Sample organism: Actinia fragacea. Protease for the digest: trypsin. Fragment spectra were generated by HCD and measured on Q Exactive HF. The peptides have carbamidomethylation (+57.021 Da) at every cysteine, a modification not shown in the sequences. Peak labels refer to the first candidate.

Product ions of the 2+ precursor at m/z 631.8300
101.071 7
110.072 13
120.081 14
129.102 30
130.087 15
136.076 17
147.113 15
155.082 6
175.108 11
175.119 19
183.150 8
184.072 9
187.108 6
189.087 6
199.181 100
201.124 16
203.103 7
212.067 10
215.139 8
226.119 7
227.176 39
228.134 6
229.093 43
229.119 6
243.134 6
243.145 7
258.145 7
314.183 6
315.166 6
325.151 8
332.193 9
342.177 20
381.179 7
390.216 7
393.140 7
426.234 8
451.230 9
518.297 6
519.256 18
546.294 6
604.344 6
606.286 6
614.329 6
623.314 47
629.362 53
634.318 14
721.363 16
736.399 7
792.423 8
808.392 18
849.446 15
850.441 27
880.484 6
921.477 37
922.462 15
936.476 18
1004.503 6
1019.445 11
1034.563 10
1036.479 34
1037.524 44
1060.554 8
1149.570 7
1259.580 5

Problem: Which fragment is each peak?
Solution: 175.119 = y1+, 623.314 = y5+, 736.399 = y6+, 850.441 = y7+, 921.477 = y8+, 1034.563 = y9+, 229.093 = b2+, 342.177 = b3+, 606.286 = y5-NH3+, 212.067 = b2-NH3+, 325.151 = b3-NH3+, 314.183 = a3+, 136.076 = immonium Y

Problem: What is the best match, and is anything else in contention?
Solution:
  NNLANIPSTYR (0.99)

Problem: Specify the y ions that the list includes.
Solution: y1, y5, y6, y7, y8 and y9.

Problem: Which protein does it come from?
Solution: Protocadherin-like protein (LOC116305706, A0A6P8J133, Actinia tenebrosa), residues 1675 to 1685.

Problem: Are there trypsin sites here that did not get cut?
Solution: Count: 0.